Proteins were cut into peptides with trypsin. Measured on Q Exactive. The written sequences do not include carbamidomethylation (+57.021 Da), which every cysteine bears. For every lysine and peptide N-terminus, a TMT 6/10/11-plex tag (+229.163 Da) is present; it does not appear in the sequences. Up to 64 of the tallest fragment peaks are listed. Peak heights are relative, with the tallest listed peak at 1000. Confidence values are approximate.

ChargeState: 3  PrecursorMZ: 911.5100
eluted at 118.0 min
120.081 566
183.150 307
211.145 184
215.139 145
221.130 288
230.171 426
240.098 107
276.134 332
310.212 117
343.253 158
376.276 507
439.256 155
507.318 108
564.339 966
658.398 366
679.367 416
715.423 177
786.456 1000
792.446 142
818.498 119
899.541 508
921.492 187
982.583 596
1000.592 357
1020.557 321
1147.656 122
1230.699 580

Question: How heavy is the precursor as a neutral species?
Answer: 2731.508 Da = 3 × (m/z − 1.00728).

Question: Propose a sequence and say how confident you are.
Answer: LLSDGALTFQQVPLVEIDGMK, 0.99

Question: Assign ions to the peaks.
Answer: imm(F) at 120.081 | int(PL-CO) at 183.150 | int(PL) at 211.145 | int(LT) at 215.139 | intact tag at 230.171 | int(FQ) at 276.134 | int(VPL) at 310.212 | b(1) at 343.253 | y(1) at 376.276 | int(PLVE) at 439.256 | y(2) at 507.318 | y(3) at 564.339 | b(4) at 658.398 | y(4) at 679.367 | b(5) at 715.423 | b(6) at 786.456 | y(5) at 792.446 | b(7) at 899.541 | y(6) at 921.492 | b(8)-H2O at 982.583 | b(8) at 1000.592 | y(7) at 1020.557 | b(9) at 1147.656 | y(9) at 1230.699